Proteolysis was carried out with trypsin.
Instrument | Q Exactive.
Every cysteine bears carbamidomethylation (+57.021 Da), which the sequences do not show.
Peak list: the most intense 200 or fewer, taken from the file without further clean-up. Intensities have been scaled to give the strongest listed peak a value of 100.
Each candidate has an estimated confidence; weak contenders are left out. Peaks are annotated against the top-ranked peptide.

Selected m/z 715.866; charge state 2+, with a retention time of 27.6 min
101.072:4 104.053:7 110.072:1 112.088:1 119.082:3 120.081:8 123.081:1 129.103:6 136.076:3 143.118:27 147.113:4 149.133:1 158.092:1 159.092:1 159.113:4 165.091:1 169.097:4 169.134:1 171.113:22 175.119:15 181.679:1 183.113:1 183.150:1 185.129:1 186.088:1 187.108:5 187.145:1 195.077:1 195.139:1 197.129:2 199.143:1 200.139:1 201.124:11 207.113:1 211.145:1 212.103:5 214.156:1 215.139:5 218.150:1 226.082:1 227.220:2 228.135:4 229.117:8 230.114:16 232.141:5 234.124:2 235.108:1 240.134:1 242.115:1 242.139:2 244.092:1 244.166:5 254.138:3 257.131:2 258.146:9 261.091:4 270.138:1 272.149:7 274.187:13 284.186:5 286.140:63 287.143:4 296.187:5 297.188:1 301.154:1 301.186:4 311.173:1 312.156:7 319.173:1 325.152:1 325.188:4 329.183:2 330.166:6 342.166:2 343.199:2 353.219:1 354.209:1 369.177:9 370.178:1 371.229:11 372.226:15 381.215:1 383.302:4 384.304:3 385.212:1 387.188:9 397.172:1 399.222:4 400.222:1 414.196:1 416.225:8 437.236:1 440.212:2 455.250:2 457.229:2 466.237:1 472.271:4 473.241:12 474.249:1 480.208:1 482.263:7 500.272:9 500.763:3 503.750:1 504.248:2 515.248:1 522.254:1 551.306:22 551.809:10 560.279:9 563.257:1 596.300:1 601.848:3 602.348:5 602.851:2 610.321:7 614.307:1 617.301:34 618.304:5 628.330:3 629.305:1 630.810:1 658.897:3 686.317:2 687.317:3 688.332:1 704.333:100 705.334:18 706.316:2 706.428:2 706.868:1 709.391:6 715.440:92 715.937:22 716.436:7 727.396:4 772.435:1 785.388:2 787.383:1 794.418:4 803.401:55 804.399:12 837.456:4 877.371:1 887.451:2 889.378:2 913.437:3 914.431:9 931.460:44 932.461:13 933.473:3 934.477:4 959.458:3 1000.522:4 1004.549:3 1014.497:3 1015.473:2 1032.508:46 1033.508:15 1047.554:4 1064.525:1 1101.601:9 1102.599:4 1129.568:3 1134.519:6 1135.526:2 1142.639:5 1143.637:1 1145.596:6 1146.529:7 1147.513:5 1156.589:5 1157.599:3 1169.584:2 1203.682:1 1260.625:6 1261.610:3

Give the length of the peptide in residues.
It has 15 residues.

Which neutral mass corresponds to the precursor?
1429.717 Da = 2 × (m/z − 1.00728).

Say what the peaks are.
{"175.119": "y1 +R", "232.141": "y2 +G", "319.173": "y3 +S", "416.225": "y4 +P", "560.279": "y6 +SG", "617.301": "y7 +G", "704.333": "y8 +S", "803.401": "y9 +V", "931.460": "y10 +Q", "466.237": "y10 2+", "1032.508": "y11 +T", "1145.596": "y12 +L", "1260.625": "y13 +D", "630.810": "y13 2+", "171.113": "b2 +GL", "286.140": "b3 +D", "399.222": "b4 +L", "500.272": "b5 +T", "628.330": "b6 +Q", "727.396": "b7 +V", "158.092": "y1-NH3", "686.317": "y8-H2O", "785.388": "y9-H2O", "914.431": "y10-NH3", "457.229": "y10-H2O 2+", "1014.497": "y11-H2O", "1015.473": "y11-NH3", "381.215": "b4-H2O", "482.263": "b5-H2O", "610.321": "b6-H2O", "709.391": "b7-H2O", "143.118": "a2", "258.146": "a3", "371.229": "a4", "159.113": "int VS-CO", "169.097": "int VS-H2O", "187.108": "int VS", "187.145": "int LT-CO", "197.129": "int LT-H2O", "200.139": "int QV-CO", "201.124": "int LD-CO", "212.103": "int TQ-H2O", "215.139": "int LT", "228.135": "int QV", "229.117": "int LD", "230.114": "int TQ", "242.115": "int SGP", "311.173": "int TQV-H2O", "312.156": "int DLT-H2O", "325.188": "int LTQ-H2O", "329.183": "int TQV", "330.166": "int DLT", "343.199": "int LTQ", "101.072": "Imm-Q", "112.088": "Imm-R-NH3", "287.143": "b3 isotope", "400.222": "b4 isotope", "618.304": "y7 isotope", "705.334": "y8 isotope", "804.399": "y9 isotope", "932.461": "y10 isotope", "933.473": "y10 2nd isotope", "1033.508": "y11 isotope"}

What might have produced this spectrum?
1) GLDLTQVSGSGPSGR (confidence 99%)

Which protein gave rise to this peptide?
Acetyltransferase component of pyruvate dehydrogenase complex (pdhC, Q1D8Y6), residues 255 to 269.

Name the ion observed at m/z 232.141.
The ion at m/z 232.141 is y2, corresponding to the last 2 residues (GR), charge 1+.

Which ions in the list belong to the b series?
b2, b3, b4, b5, b6 and b7.